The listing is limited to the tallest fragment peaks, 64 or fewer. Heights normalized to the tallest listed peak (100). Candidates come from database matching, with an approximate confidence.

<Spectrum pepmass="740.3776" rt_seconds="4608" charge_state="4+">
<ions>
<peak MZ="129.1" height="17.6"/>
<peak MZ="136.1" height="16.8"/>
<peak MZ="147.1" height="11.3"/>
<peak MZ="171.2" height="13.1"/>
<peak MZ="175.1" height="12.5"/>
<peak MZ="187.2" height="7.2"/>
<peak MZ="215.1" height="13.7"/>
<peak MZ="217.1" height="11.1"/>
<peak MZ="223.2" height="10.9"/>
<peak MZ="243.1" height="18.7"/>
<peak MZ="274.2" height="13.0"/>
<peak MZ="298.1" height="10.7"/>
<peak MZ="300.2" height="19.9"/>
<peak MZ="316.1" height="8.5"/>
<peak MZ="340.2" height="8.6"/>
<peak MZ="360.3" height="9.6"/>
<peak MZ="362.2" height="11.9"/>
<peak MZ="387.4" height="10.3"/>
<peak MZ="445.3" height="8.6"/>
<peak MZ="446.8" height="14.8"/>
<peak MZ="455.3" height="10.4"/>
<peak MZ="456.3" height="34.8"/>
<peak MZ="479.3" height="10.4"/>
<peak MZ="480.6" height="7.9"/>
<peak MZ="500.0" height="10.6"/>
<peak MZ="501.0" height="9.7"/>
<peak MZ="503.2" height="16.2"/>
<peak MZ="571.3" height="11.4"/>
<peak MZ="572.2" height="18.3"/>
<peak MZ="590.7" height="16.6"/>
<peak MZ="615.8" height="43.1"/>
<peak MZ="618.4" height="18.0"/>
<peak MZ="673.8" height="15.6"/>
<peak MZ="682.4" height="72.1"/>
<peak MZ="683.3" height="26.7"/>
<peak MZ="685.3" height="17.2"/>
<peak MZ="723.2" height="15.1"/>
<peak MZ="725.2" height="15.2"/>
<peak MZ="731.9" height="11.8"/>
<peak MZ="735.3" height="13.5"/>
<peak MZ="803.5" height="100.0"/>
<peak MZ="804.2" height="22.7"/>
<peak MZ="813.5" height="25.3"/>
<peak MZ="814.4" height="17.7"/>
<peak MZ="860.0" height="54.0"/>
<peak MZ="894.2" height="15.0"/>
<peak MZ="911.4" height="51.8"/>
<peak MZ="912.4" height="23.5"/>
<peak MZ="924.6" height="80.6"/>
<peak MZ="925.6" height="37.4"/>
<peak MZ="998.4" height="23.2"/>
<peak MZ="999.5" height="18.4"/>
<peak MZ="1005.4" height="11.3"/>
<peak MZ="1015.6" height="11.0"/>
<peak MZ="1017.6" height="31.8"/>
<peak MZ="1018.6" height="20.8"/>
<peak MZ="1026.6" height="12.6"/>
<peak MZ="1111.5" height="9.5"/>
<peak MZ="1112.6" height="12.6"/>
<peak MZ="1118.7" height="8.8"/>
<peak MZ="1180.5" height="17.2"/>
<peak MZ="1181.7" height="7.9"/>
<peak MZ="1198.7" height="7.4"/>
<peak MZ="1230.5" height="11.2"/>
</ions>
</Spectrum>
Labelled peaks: 147.1 y1, 572.2 y4, 911.4 y7, 456.3 y7++, 998.4 y8, 1111.5 y9, 171.2 b2, 446.8 b7++, 1005.4 b8, 503.2 b8++, 618.4 b10++, 682.4 b11++, 803.5 b13++, 860.0 b14++, 924.6 b15++, 129.1 y1-H2O, 1015.6 b17-H2O++, 136.1 imm. Y, 912.4 y7 isotope, 999.5 y8 isotope
Matches:
* IGRYHQHLTEQLELELSPLEYMMK: 0.99
Mods: none
Theoretical neutral mass: 2957.4779 Da
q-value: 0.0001
Neutral mass: 2957.481 Da

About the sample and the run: Source species: Xenopus laevis. Sample conditions: material: egg extract; extract: biotinylated H3.3 N-terminal tail peptide pull-down, streptavidin beads. Proteolytic enzyme: trypsin. Acquisition: HCD on Orbitrap Fusion. Fragments were measured at unit resolution, so match them within 0.5 m/z.